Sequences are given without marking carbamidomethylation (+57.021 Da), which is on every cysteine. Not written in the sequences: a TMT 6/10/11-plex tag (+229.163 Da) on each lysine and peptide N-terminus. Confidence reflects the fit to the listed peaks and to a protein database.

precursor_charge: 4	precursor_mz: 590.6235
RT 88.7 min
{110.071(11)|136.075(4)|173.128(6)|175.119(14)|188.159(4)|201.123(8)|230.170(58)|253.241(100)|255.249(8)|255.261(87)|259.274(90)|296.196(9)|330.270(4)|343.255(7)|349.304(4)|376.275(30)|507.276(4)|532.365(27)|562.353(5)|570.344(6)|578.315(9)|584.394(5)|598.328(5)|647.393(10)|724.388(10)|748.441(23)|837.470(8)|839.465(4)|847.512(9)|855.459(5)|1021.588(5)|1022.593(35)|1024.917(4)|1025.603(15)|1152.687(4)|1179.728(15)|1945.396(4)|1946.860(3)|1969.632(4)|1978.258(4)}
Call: VKPDKTGVVTDGVK
Chance of being right: 90%
Other candidates: nothing close
Mods: only the fixed ones; Molecular formula: C95[13C]16H191N21[15N]4O29; Mass error: -0.4 ppm; Share of listed intensity explained: 24%; Bonds covered: 5 of 13; Source protein: Electron transfer flavoprotein subunit beta (MGAL_10B014513, A0A8B6FWX7); Location: 115-128; Measured neutral mass: 2358.465 Da; Residues whose order the peaks leave open: V1-V8, G12-V13
Fragment assignments: [(230.170, "tag ion"), (376.275, "y1"), (532.365, "y3"), (748.441, "y5"), (647.393, "y4"), (847.512, "y6")]

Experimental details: Sample: Mytilus galloprovincialis. Sample conditions: run type: fraction series; material: gills; mixed conditions: control, solvent control (acetone) and TDCPP 10 µg/L at 7 and 28 days; extract: high pH reversed-phase peptide fraction; fraction: fraction 7. Proteolysis: trypsin. For these measurements the instrument was LTQ Orbitrap Elite.